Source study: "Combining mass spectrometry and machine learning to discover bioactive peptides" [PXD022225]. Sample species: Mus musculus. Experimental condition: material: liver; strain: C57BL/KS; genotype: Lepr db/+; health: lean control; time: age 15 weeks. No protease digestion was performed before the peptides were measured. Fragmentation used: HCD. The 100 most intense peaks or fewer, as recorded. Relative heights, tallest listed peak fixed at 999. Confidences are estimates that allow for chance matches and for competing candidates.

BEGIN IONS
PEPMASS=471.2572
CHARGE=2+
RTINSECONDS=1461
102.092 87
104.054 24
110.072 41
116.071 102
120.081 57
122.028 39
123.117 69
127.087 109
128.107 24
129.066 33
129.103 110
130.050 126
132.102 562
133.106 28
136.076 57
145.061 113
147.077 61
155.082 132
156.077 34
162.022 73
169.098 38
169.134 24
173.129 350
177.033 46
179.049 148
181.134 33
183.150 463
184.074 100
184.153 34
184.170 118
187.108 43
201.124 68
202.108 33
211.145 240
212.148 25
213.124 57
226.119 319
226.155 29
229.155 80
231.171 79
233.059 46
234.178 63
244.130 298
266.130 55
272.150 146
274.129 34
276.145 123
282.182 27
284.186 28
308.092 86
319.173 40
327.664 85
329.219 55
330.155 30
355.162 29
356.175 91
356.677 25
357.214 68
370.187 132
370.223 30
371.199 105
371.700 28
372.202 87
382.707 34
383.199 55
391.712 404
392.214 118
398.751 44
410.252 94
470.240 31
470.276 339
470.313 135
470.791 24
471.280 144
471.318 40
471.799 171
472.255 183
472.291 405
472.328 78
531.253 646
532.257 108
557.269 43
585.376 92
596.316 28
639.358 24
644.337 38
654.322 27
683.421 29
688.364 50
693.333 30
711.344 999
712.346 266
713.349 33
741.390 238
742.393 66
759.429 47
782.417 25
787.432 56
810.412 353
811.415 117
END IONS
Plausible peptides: {"GPVREGDVL": "99%"}
Calculated monoisotopic mass: 940.4978 Da; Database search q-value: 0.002; Organism: Mus musculus; Precursor neutral mass: 940.500 Da; Stretches of unproven order: G1-P2, E5-G6
Fragment ions:
* 127.087 = a2
* 132.102 = y1
* 133.106 = y1 M+1
* 155.082 = b2
* 226.155 = a3
* 231.171 = y2
* 356.175 = b7(2+)
* 356.677 = b7(2+) M+1
* 410.252 = b4
* 596.316 = b6
* 654.322 = PVREGD internal
* 688.364 = y6
* 693.333 = b7-18
* 711.344 = b7
* 712.346 = b7 M+1
* 713.349 = b7 M+2
* 782.417 = a8
* 787.432 = y7
* 810.412 = b8
* 811.415 = b8 M+1